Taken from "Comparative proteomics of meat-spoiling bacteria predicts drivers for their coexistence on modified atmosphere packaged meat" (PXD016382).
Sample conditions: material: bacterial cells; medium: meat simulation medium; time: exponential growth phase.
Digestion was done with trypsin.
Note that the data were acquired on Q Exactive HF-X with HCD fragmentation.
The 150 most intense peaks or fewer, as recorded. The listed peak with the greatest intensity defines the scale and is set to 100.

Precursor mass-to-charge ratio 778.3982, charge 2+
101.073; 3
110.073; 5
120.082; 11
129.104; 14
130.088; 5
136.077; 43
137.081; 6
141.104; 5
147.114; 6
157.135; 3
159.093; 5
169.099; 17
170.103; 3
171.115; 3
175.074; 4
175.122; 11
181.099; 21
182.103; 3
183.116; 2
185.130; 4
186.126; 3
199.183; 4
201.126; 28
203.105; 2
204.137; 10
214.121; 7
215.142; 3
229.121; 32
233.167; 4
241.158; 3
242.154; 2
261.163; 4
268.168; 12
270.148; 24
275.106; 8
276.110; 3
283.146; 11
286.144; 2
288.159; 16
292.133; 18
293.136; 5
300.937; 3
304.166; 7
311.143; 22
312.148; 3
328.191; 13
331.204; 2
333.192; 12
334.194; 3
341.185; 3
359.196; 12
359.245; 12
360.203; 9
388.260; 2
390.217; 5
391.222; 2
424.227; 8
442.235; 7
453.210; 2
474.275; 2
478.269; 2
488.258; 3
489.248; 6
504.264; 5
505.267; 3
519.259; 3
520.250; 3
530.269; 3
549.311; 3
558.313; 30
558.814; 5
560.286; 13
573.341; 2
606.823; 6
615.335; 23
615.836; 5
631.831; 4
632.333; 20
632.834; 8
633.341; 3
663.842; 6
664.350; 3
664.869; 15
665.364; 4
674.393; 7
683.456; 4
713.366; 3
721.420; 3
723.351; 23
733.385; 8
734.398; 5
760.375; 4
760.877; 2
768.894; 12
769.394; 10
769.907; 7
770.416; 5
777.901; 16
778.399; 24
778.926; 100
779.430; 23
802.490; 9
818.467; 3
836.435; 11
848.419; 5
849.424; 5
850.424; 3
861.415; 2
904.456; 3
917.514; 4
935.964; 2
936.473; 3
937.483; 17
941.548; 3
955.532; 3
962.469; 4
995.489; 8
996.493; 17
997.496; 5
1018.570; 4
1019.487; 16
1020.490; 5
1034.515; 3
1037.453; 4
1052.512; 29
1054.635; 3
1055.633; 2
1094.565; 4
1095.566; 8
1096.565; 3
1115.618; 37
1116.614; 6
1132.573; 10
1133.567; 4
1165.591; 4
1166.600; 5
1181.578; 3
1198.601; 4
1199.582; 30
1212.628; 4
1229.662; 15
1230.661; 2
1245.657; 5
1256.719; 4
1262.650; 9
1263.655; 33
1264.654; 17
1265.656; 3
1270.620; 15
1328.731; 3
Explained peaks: 175.122 is y1 +R | 304.166 is y2 +E | 861.415 is y7 | 962.469 is y8 +T | 1019.487 is y9 +G | 1132.573 is y10 +L | 1245.657 is y11 +I | 311.143 is b2 +YF | 424.227 is b3 +I | 937.483 is b8 | 283.146 is a2 | 778.399 is prec^2+ | 101.073 is immonium Q | 120.082 is immonium F | 136.077 is immonium Y | 137.081 is immonium Y 13C | 312.148 is b2 13C | 1020.490 is y9 13C | 1133.567 is y10 13C
Best match: YFILGTQNVTDER
ID confidence: secure, 99%
PTMs: none
Chemical formula: C69H106N18O23
Calculated monoisotopic mass: 1554.7678 Da
Cleavages seen: 8 of 12
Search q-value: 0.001
Protein: Thiamine-phosphate synthase (thiE, A0A9Q3SXL2)
Species: Leuconostoc gasicomitatum